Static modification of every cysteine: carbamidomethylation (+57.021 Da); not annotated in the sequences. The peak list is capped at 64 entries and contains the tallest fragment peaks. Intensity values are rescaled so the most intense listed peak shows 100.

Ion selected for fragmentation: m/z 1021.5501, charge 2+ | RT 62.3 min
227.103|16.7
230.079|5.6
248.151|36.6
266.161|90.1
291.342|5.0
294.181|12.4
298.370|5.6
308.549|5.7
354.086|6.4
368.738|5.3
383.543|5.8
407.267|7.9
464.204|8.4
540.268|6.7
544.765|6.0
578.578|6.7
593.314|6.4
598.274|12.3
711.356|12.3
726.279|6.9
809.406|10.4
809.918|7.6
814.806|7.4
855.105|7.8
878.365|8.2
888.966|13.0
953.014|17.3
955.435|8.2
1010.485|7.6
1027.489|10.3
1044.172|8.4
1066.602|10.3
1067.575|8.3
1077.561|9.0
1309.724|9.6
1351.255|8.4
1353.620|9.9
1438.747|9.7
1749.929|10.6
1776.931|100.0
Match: HKPELEELTNTITEIFK (confidence 90%)
Formula: C92H148N22O30; Theoretical neutral mass: 2041.0732 Da; Precursor error: +6.1 ppm; Cleavages seen: 5 of 16; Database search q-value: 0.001; Neutral mass: 2041.086 Da
Peaks accounted for: 227.103 is internal-PE; 248.151 is b2-H2O; 266.161 is b2; 294.181 is y2; 407.267 is y3; 598.274 is internal-PELEE; 711.356 is internal-PELEEL; 809.406 is b14-H2O++; 888.966 is y15++; 953.014 is y16++; 1077.561 is b9; 1776.931 is y15

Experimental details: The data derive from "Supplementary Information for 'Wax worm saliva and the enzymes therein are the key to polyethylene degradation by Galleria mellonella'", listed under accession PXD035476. Organism of origin: Galleria mellonella. Experimental condition: material: saliva; time: larva; medium: beeswax. Proteins were digested with trypsin. Acquisition instrument: Q Exactive HF.